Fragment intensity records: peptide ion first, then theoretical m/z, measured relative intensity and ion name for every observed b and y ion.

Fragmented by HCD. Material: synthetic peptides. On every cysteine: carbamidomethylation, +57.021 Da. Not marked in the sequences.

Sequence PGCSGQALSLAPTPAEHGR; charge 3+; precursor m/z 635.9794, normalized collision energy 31
x=155.081 y=425 <b2>
x=175.119 y=756 <y1>
x=232.140 y=318 <y2>
x=315.112 y=413 <b3>
x=333.670 y=3843 <y6²⁺>
x=369.199 y=793 <y3>
x=384.193 y=446 <y7²⁺>
x=402.144 y=335 <b4>
x=432.720 y=2107 <y8²⁺>
x=459.166 y=132 <b5>
x=468.238 y=994 <y9²⁺>
x=498.242 y=543 <y4>
x=568.296 y=117 <y11²⁺>
x=569.279 y=470 <y5>
x=587.224 y=1273 <b6>
x=658.261 y=2316 <b7>
x=666.332 y=5718 <y6>
x=767.379 y=1061 <y7>
x=771.345 y=1276 <b8>
x=858.377 y=2119 <b9>
x=864.432 y=10000 <y8>
x=935.469 y=1428 <y9>
x=971.461 y=889 <b10>
x=1042.499 y=935 <b11>
x=1048.553 y=327 <y10>
x=1135.585 y=385 <y11>

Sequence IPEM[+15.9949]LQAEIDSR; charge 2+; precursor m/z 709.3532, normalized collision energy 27
x=175.119 y=364 <y1>
x=211.144 y=456 <b2>
x=262.151 y=3877 <y2>
x=340.187 y=438 <b3>
x=377.178 y=534 <y3>
x=487.222 y=806 <b4>
x=490.262 y=492 <y4>
x=600.306 y=370 <b5>
x=604.285 y=352 <y10²⁺>
x=619.305 y=536 <y5>
x=652.811 y=10000 <y11²⁺>
x=690.342 y=1322 <y6>
x=728.365 y=355 <b6>
x=799.402 y=161 <b7>
x=818.400 y=1306 <y7>
x=928.444 y=376 <b8>
x=931.484 y=872 <y8>
x=1078.520 y=609 <y9>
x=1156.555 y=1404 <b10>
x=1207.562 y=1135 <y10>

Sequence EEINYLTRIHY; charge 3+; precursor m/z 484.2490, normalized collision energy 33
x=182.081 y=2339 <y1>
x=259.092 y=1788 <b2>
x=294.666 y=228 <y4²⁺>
x=319.140 y=4150 <y2>
x=345.190 y=1222 <y5²⁺>
x=401.732 y=3684 <y6²⁺>
x=432.224 y=792 <y3>
x=483.264 y=6123 <y7²⁺>
x=540.285 y=9033 <y8²⁺>
x=588.325 y=2394 <y4>
x=596.827 y=2661 <y9²⁺>
x=661.349 y=204 <y10²⁺>
x=689.373 y=10000 <y5>
x=802.457 y=9521 <y6>
x=965.520 y=3110 <y7>
x=1079.563 y=1411 <y8>

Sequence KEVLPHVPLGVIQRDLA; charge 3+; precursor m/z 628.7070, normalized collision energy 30
x=203.139 y=613 <y2>
x=258.145 y=232 <b2>
x=352.708 y=10000 <b6²⁺>
x=357.213 y=573 <b3>
x=358.208 y=363 <y6²⁺>
x=402.242 y=3831 <b7²⁺>
x=450.769 y=784 <b8²⁺>
x=470.297 y=1194 <b4>
x=507.311 y=459 <b9²⁺>
x=535.821 y=547 <b10²⁺>
x=541.322 y=8804 <y10²⁺>
x=567.350 y=1819 <b5>
x=585.356 y=743 <b11²⁺>
x=590.856 y=786 <y11²⁺>
x=602.326 y=1287 <y5>
x=704.409 y=3264 <b6>
x=707.912 y=1414 <y13²⁺>
x=715.410 y=2349 <y6>
x=764.454 y=479 <y14²⁺>
x=803.477 y=5376 <b7>
x=814.478 y=942 <y7>
x=871.500 y=4929 <y8>
x=878.509 y=1109 <y16²⁺>
x=984.584 y=1584 <y9>
x=1081.636 y=8960 <y10>
x=1180.705 y=399 <y11>

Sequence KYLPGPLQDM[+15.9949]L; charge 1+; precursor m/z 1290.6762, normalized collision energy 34
x=279.137 y=199 <y2>
x=405.250 y=524 <b3>
x=502.302 y=316 <b4>
x=522.223 y=808 <y4>
x=559.324 y=770 <b5>
x=635.307 y=249 <y5>
x=732.360 y=2537 <y6>
x=769.461 y=1028 <b7>
x=789.381 y=669 <y7>
x=886.434 y=10000 <y8>
x=897.519 y=917 <b8>
x=999.518 y=1589 <y9>
x=1012.546 y=1200 <b9>

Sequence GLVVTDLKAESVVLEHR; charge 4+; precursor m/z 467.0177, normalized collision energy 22
x=156.593 y=65 <y2²⁺>
x=171.113 y=2274 <b2>
x=175.119 y=118 <y1>
x=270.181 y=833 <b3>
x=277.656 y=348 <y4²⁺>
x=312.178 y=291 <y2>
x=327.190 y=493 <y5²⁺>
x=369.250 y=89 <b4>
x=376.724 y=69 <y6²⁺>
x=420.240 y=204 <y7²⁺>
x=427.582 y=770 <y11³⁺>
x=441.220 y=715 <y3>
x=465.925 y=233 <y12³⁺>
x=499.607 y=2722 <y13³⁺>
x=520.280 y=198 <y9²⁺>
x=532.630 y=6621 <y14³⁺>
x=554.305 y=1316 <y4>
x=565.653 y=10000 <y15³⁺>
x=584.328 y=233 <y10²⁺>
x=585.324 y=74 <b6>
x=640.870 y=303 <y11²⁺>
x=653.373 y=772 <y5>
x=698.383 y=595 <y12²⁺>
x=748.907 y=3950 <y13²⁺>
x=752.441 y=72 <y6>
x=798.441 y=329 <y14²⁺>
x=839.473 y=79 <y7>
x=1039.553 y=62 <y9>

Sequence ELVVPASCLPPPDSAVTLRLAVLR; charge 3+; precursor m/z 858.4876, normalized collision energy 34
x=175.119 y=1035 <y1>
x=243.134 y=5137 <b2>
x=288.203 y=94 <y2>
x=342.202 y=3638 <b3>
x=387.271 y=74 <y3>
x=441.271 y=343 <b4>
x=458.309 y=57 <y4>
x=556.369 y=56 <y10²⁺>
x=571.393 y=158 <y5>
x=599.885 y=2109 <y11²⁺>
x=657.399 y=99 <y12²⁺>
x=705.925 y=464 <y13²⁺>
x=754.451 y=1947 <y14²⁺>
x=802.978 y=10000 <y15²⁺>
x=859.520 y=992 <y16²⁺>
x=939.535 y=604 <y17²⁺>
x=983.051 y=893 <y18²⁺>
x=1018.570 y=704 <y19²⁺>
x=1058.577 y=468 <b20²⁺>
x=1067.096 y=6836 <y20²⁺>
x=1116.630 y=375 <y21²⁺>
x=1198.763 y=696 <y11>
x=1410.843 y=118 <y13>
x=1507.896 y=230 <y14>
x=1604.948 y=332 <y15>

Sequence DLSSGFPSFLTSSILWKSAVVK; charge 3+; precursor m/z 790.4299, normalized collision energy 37
x=147.113 y=2551 <y1>
x=173.128 y=661 <y3²⁺>
x=229.118 y=10000 <b2>
x=246.181 y=3445 <y2>
x=316.150 y=2410 <b3>
x=345.250 y=1250 <y3>
x=416.287 y=854 <y4>
x=460.204 y=751 <b5>
x=503.319 y=3738 <y5>
x=607.272 y=392 <b6>
x=609.366 y=676 <y11²⁺>
x=631.414 y=4099 <y6>
x=659.890 y=779 <y12²⁺>
x=716.432 y=847 <y13²⁺>
x=789.966 y=1238 <y14²⁺>
x=817.493 y=4009 <y7>
x=882.009 y=3557 <y16²⁺>
x=930.577 y=3701 <y8>
x=1043.661 y=1190 <y9>
x=1130.693 y=1741 <y10>
x=1217.725 y=3098 <y11>
x=1318.773 y=4766 <y12>
x=1431.857 y=1847 <y13>
x=1578.925 y=600 <y14>
x=1763.010 y=466 <y16>

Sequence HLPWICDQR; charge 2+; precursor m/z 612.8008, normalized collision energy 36
x=175.119 y=396 <y1>
x=251.150 y=5391 <b2>
x=303.178 y=3691 <y2>
x=418.204 y=134 <y3>
x=487.729 y=284 <y7²⁺>
x=544.271 y=31 <y8²⁺>
x=578.235 y=420 <y4>
x=691.319 y=765 <y5>
x=877.398 y=803 <y6>
x=974.451 y=10000 <y7>
x=1087.535 y=401 <y8>

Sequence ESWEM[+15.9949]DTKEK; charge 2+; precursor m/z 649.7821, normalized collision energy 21
x=147.113 y=2024 <y1>
x=217.082 y=531 <b2>
x=276.155 y=1932 <y2>
x=403.161 y=399 <b3>
x=404.250 y=607 <y3>
x=505.298 y=3103 <y4>
x=532.204 y=912 <b4>
x=541.745 y=10000 <y8²⁺>
x=585.261 y=4915 <y9²⁺>
x=620.325 y=1704 <y5>
x=767.360 y=3923 <y6>
x=794.266 y=1523 <b6>
x=896.403 y=4033 <y7>
x=1023.409 y=1108 <b8>
x=1082.482 y=1331 <y8>
x=1152.451 y=2014 <b9>

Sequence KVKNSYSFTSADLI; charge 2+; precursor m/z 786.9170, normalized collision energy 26
x=132.102 y=155 <y1>
x=228.171 y=241 <b2>
x=245.186 y=1092 <y2>
x=356.266 y=239 <b3>
x=360.213 y=143 <y3>
x=431.250 y=40 <y4>
x=470.309 y=117 <b4>
x=477.756 y=62 <b8²⁺>
x=518.282 y=153 <y5>
x=528.280 y=175 <b9²⁺>
x=557.341 y=148 <b5>
x=571.796 y=296 <b10²⁺>
x=607.314 y=347 <b11²⁺>
x=619.330 y=195 <y6>
x=664.828 y=10000 <b12²⁺>
x=720.404 y=570 <b6>
x=721.370 y=3389 <b13²⁺>
x=766.398 y=86 <y7>
x=807.436 y=482 <b7>
x=853.430 y=99 <y8>
x=954.504 y=626 <b8>
x=1055.552 y=583 <b9>
x=1142.584 y=289 <b10>
x=1213.621 y=415 <b11>
x=1328.648 y=851 <b12>
x=1345.663 y=97 <y12>
x=1441.732 y=81 <b13>